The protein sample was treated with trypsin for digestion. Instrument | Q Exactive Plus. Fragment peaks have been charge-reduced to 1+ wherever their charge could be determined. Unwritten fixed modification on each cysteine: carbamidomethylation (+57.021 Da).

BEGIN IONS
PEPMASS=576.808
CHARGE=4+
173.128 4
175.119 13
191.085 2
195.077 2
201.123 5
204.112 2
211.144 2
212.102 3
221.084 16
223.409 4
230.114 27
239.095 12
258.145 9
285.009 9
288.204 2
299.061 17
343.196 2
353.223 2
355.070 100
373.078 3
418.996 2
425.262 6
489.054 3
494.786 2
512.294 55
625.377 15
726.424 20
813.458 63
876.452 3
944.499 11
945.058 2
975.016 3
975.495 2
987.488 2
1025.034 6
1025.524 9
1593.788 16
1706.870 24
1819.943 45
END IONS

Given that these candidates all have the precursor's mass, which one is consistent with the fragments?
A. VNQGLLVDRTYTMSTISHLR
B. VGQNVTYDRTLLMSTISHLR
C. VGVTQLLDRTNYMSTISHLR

C, sequence VGVTQLLDRTNYMSTISHLR. Number of matched b and y ions: 8 for A, 8 for B and 12 for C.

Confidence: firm, 99%
Ion assignments: {"y7": 813.46, "y4": 512.29, "y15": 1819.94, "TQ internal": 230.11, "y14": 1706.87, "y6": 726.42, "y13": 1593.79, "y5": 625.38, "y1": 175.12, "y8": 944.50, "GVT internal": 258.15, "y3": 425.26, "y17²⁺": 1025.03, "VT internal": 201.12, "VT-CO internal": 173.13, "TQ-H2O internal": 212.10, "y2": 288.20, "TQL internal": 343.20}